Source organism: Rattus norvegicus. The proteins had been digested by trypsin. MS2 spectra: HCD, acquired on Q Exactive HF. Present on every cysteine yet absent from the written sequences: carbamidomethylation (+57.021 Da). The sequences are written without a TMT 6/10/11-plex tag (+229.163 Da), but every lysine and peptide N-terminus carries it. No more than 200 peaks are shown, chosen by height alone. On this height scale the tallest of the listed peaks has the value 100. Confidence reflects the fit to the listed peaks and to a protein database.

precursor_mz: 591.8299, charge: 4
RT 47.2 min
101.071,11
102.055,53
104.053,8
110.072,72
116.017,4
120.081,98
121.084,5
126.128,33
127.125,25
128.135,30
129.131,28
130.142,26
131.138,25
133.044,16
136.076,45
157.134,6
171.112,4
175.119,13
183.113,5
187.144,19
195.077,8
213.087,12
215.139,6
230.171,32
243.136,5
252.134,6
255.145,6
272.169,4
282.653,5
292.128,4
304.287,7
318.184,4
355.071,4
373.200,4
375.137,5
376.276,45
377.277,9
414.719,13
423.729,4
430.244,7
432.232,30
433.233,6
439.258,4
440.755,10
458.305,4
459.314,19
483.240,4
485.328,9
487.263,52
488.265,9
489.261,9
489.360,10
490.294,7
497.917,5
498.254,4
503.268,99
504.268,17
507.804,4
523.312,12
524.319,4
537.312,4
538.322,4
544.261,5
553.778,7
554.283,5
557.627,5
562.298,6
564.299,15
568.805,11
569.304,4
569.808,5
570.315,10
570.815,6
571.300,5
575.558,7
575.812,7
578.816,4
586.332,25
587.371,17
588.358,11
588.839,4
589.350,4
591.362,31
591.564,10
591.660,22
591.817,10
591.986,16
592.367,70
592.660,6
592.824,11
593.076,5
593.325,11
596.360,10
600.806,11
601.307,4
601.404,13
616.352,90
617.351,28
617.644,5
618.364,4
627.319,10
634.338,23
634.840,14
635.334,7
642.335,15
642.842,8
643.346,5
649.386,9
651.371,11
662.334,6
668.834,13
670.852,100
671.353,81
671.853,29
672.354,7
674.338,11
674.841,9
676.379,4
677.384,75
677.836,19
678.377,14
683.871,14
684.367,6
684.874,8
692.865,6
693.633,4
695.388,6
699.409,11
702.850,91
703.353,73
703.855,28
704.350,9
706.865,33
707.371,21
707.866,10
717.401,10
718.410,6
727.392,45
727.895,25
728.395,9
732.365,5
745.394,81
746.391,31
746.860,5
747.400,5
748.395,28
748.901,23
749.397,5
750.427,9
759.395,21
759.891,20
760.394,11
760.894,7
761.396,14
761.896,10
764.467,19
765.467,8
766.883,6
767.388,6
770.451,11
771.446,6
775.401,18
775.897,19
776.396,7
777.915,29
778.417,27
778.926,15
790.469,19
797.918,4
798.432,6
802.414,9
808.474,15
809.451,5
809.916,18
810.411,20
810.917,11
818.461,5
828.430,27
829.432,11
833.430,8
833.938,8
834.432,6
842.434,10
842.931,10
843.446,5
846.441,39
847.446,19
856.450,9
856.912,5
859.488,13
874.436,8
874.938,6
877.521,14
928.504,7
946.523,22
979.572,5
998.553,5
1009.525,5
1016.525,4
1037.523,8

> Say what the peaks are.
101.071 imm. Q, 102.055 imm. E, 110.072 imm. H, 126.128 reporter ion, 127.125 reporter ion, 128.135 reporter ion, 129.131 reporter ion, 130.142 reporter ion, 131.138 reporter ion, 133.044 imm. C(cam), 175.119 y1, 230.171 tag ion, 255.145 y2-NH3, 272.169 y2, 430.244 y4, 440.755 b6 2+, 487.263 y5, 488.265 y5 isotope, 490.294 b7 2+, 570.315 b8 2+, 570.815 b8 2+ isotope, 586.332 y6, 634.338 b9 2+, 634.840 b9 2+ isotope, 683.871 b10 2+, 684.367 b10 2+ isotope, 684.874 b10 2+ 2nd isotope, 699.409 y7, 748.395 b11 2+, 748.901 b11 2+ isotope, 749.397 b11 2+ 2nd isotope, 770.451 y8, 797.918 b12 2+, 833.430 b13 2+, 833.938 b13 2+ isotope, 979.572 b7, 998.553 y10

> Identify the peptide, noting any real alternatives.
  LLHTADVCQVEVALVGASPR 99%